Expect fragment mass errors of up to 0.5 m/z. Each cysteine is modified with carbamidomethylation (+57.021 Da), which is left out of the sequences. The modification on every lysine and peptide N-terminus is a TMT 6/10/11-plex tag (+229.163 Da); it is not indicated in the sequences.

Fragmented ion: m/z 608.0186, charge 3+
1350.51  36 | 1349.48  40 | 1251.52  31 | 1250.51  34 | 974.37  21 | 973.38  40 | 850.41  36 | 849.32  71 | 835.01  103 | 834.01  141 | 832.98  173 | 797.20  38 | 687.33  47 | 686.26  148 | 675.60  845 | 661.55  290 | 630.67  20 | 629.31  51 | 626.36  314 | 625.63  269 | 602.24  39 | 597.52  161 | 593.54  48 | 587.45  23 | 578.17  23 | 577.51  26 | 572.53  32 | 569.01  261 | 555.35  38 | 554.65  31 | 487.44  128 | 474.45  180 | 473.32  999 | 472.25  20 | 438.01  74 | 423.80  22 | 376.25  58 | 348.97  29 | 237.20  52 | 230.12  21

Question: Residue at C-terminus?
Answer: Lysine, i.e. K.

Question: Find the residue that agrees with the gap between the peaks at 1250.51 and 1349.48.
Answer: The distance between the peaks is 98.97, which fits the residue mass of valine (V), 99.07.

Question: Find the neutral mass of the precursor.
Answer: The calculation (m/z − 1.00728) × 3 returns 1821.034 Da.

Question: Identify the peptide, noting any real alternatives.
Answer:
  IRNTCVYGGVPK 0.99

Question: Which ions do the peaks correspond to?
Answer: y2 (473.32) | b10++ (675.60) | b9++ (625.63) | b7++ (569.01) | y2 M+1 (474.45) | b8++ (597.52) | y5 (686.26) | b6++ (487.44) | y6 (849.32) | y1 (376.25) | y2++ (237.20) | y4 (629.31) | y5 M+1 (687.33) | b10 (1349.48) | b6 (973.38) | b10 M+1 (1350.51) | y6 M+1 (850.41) | b9 (1250.51) | y8++ (554.65) | b9 M+1 (1251.52) | b6 M+1 (974.37)